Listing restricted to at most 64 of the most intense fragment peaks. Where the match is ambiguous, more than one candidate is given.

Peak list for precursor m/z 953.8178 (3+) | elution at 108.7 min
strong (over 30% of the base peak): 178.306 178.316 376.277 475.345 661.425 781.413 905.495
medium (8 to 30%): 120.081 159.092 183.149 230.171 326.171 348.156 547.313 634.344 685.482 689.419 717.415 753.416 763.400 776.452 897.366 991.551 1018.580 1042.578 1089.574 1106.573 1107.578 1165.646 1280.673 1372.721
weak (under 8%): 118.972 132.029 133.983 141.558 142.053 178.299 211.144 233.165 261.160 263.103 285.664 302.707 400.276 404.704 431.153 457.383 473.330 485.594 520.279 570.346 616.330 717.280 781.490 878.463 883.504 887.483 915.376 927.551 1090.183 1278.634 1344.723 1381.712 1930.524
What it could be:
* (+229.16)-GLM(+15.99)SFPLDGNNSTDFIEDWVK(+229.16) (high)
Mods: a TMT 6/10/11-plex tag on the N-terminus, oxidation on M3 and a TMT 6/10/11-plex tag on K21; Error: +4.0 ppm; Explained intensity: 72%; Bonds covered: 16 of 20; Neutral mass: 2858.432 Da
Ions assigned: 120.081 = imm(F), 159.092 = imm(W), 183.149 = internal-PL-CO, 211.144 = internal-PL, 230.171 = intact tag, 233.165 = internal-FI-CO, 261.160 = internal-FI, 263.103 = internal-DF, 326.171 = internal-PLD, 376.277 = y1, 400.276 = b2, 475.345 = y2, 547.313 = b3, 570.346 = b4-CH4SO, 616.330 = b4-H2O, 634.344 = b4, 661.425 = y3, 717.415 = b5-CH4SO, 753.416 = a5, 763.400 = b5-H2O, 776.452 = y4, 781.413 = b5, 878.463 = b6, 887.483 = y5-H2O, 905.495 = y5, 927.551 = b7-CH4SO, 991.551 = b7, 1018.580 = y6, 1042.578 = b8-CH4SO, 1106.573 = b8, 1107.578 = b8 iso1, 1165.646 = y7, 1280.673 = y8, 1381.712 = y9

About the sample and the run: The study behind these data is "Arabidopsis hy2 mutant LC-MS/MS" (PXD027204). Source organism: Arabidopsis thaliana. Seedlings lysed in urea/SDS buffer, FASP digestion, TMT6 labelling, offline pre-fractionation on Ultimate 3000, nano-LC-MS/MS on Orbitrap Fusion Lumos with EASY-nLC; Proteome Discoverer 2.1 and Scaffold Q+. Sample details: strain: Col-4; material: seedlings; genotype: wild type; medium: half-strength Murashige and Skoog, 1% sucrose, agar; fraction: 5. Proteins were digested with trypsin. Spectra were recorded on Orbitrap Fusion Lumos using HCD fragmentation.